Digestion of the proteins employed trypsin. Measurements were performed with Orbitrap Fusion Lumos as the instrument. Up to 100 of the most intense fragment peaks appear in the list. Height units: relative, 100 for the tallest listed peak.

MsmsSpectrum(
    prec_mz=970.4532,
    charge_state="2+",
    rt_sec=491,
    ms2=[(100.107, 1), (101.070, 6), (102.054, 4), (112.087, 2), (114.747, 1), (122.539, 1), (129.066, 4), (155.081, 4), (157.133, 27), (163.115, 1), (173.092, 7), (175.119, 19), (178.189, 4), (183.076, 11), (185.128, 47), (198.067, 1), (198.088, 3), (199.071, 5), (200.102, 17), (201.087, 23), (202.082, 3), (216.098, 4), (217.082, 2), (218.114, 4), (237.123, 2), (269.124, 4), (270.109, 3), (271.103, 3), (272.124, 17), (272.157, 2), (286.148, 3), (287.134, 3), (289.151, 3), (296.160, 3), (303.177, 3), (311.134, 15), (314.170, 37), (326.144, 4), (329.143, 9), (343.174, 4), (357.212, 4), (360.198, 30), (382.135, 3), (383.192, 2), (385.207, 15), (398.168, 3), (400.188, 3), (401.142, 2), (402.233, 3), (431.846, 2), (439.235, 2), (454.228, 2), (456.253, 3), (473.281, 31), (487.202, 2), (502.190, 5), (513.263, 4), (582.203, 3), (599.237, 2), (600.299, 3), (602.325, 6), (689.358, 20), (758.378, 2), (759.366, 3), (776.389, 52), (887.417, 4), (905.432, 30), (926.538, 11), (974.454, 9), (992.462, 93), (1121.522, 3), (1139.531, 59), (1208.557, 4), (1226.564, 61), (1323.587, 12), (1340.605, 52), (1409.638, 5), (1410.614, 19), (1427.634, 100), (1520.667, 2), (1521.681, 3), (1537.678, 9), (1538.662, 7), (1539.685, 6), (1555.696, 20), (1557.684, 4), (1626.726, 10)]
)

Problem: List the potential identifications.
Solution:
1. LAEAQSNSFSESSELGQR (prob. 99%)

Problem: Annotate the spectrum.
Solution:
y13	1427.63
y9	992.46
y11	1226.56
y10	1139.53
y7	776.39
y12	1340.61
b2	185.13
b3	314.17
y4	473.28
y8	905.43
y3	360.20
a2	157.13
internal AE	201.09
y14	1555.70
y6	689.36
y13-NH3	1410.61
y1	175.12
internal AQ	200.10
internal AEA	272.12
internal EAQ-H2O	311.13
b4	385.21
y12-NH3	1323.59
internal AE-H2O	183.08
y15	1626.73
internal EAQ	329.14
y9-H2O	974.45
y14-H2O	1537.68
internal AE-CO	173.09
y14-NH3	1538.66
y5	602.33
imm(Q)	101.07
y13-H2O	1409.64
internal SE-H2O	199.07
y3-NH3	343.17
imm(E)	102.05
b5	513.26
y8-H2O	887.42
internal AQS-H2O	269.12
a4	357.21
internal QS	216.10
y11-H2O	1208.56
y10-H2O	1121.52
y2	303.18
y7-NH3	759.37
b3-H2O	296.16
internal SN	202.08
internal AQS	287.13
b6	600.30
y2-NH3	286.15
internal QS-H2O	198.09
y4-NH3	456.25
internal SE	217.08
y7-H2O	758.38
imm(R-NH3)	112.09

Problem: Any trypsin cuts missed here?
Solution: No.